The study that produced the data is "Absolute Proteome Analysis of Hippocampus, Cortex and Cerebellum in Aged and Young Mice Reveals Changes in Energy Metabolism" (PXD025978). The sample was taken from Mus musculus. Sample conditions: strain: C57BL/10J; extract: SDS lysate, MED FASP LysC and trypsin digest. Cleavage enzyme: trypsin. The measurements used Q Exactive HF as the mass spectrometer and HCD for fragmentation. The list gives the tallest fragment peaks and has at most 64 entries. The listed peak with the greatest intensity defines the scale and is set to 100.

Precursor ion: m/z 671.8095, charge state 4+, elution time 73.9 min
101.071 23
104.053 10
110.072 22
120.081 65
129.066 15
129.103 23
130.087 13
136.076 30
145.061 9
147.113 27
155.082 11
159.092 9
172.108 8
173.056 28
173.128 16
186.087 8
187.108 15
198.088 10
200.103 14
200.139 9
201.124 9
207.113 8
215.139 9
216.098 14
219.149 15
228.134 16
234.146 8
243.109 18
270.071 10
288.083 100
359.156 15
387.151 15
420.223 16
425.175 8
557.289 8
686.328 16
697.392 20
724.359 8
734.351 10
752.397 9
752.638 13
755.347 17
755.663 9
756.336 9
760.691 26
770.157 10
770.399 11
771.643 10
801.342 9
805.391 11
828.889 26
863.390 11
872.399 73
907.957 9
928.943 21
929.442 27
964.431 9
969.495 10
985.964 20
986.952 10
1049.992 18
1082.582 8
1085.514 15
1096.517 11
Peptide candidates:
  DGDVQAGANLSFNRQFYDEHWSK (very strong)
Monoisotopic mass: 2683.2051 Da
Share of listed intensity explained: 73%
From protein: Cytoplasmic dynein 1 intermediate chain 1 (Dync1i1, O88485)
Precursor neutral mass: 2683.209 Da
Stretches of unproven order: D1-G2, G7-A8, N13-F16, Y17-D18
Fragment annotation:
* 101.07 = Imm-Q
* 110.07 = Imm-H
* 120.08 = Imm-F
* 129.07 = internal AG
* 129.10 = y1-H2O
* 130.09 = y1-NH3
* 136.08 = Imm-Y
* 145.06 = a2
* 147.11 = y1
* 159.09 = Imm-W
* 172.11 = internal QA-CO
* 173.06 = b2
* 173.13 = internal LS-CO
* 186.09 = internal AN
* 200.10 = internal QA
* 200.14 = internal VQ-CO
* 201.12 = internal LS
* 228.13 = internal VQ
* 234.15 = y2
* 243.11 = internal GAN
* 270.07 = b3-H2O
* 288.08 = b3
* 359.16 = a4
* 387.15 = b4
* 420.22 = y3
* 557.29 = y4
* 686.33 = y5
* 755.35 = y11++
* 755.66 = b20+++
* 828.89 = y12++
* 863.39 = y13-H2O++
* 872.40 = y13++
* 928.94 = y14++
* 929.44 = y14++ iso1
* 964.43 = y7
* 985.96 = y15++
* 1049.99 = y17++
* 1085.51 = y18++